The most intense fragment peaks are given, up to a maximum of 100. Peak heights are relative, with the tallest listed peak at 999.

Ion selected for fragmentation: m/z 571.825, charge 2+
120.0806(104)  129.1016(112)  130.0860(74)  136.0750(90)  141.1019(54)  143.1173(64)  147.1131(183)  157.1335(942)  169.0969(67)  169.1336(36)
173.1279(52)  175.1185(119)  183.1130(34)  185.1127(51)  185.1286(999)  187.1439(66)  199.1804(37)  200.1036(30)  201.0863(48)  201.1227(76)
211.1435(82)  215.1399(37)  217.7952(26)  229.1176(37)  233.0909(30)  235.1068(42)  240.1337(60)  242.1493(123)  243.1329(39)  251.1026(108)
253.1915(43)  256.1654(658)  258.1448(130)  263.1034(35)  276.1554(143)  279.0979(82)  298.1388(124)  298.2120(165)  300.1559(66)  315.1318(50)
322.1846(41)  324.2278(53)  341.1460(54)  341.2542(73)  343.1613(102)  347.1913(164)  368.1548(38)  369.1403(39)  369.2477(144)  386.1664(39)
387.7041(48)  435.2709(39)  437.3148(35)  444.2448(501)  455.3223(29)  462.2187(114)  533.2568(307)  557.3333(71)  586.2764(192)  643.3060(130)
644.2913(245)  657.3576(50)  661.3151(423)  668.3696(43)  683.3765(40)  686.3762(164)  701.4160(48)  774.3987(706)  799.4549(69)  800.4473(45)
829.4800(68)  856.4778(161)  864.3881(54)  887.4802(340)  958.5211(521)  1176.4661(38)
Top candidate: ALALLQADAEK - almost certain, 99%
Modified residues: none | Chemical formula: C50H87N13O17 | Monoisotopic mass: 1141.6343 Da | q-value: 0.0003 | Measured neutral mass: 1141.635 Da | Residues the ladder does not order: A1-L2
Matched peaks:
b_2 185.1286
a_2 157.1335
y_7 774.3987
b_3 256.1654
y_9 958.5211
y_8^2 444.2448
y_6 661.3151
y_8 887.4802
y_5 533.2568
y_6-17 644.2913
y_1 147.1131
LAL internal 298.2120
y_3 347.1913
b_4 369.2477
y_2 276.1554
y_2-18 258.1448
y_6-18 643.3060
LQ internal 242.1493
y_4 462.2187
y_1-18 129.1016
y_1-17 130.0860
a_4 341.2542
QAD internal 315.1318
AE internal 201.0863
y_7^2 387.7041
QADA internal 386.1664
QA internal 200.1036

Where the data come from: The protease used was trypsin. Which instrument and fragmentation? Q Exactive HF and HCD.